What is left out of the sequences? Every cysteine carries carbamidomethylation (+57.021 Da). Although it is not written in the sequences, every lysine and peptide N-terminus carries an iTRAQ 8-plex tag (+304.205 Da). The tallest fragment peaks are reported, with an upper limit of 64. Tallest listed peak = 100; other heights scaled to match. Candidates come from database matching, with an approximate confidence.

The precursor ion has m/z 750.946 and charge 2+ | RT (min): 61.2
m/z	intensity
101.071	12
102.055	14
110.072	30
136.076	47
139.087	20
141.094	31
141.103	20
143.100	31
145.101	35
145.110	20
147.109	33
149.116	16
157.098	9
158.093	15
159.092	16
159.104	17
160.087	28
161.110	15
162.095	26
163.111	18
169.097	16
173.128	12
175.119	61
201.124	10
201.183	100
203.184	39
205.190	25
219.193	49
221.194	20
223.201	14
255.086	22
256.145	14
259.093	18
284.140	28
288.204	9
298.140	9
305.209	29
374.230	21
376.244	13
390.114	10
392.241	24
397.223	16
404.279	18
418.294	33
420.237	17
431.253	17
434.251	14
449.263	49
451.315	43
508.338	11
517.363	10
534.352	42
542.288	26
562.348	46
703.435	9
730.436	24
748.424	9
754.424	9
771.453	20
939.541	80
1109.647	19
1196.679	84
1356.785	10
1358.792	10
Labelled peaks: y1 +R = 175.119 | y2 +L = 288.204 | y6 = 771.453 | y8 +PA = 939.541 | y10 +GL = 1109.647 | b1 +S = 392.241 | b2 +G = 449.263 | b3 +L = 562.348 | b5 +PA = 730.436 | y1-NH3 = 158.093 | y6-NH3 = 754.424 | b2-H2O = 431.253 | a3 = 534.352 | internal PWI = 397.223 | W immonium = 159.092
Candidate: SGLPAPWISLR
Confidence in the match: firm
Next best: none in contention
PTMs: only the fixed ones
Molecular formula: C63[13C]7H113N18[15N]O17
Explained intensity: 28%
Bonds covered: 6 of 10
Source protein: IgG receptor FcRn large subunit p51 (FCGRT, P55899)
Organism: Homo sapiens
Neutral mass: 1499.877 Da
Order not shown by the fragments: P4-A5, P6-S9

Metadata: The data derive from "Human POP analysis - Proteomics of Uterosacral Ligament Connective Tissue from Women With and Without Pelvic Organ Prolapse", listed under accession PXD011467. Derived from Homo sapiens. The enzyme used for digestion was trypsin. Measured on Q Exactive.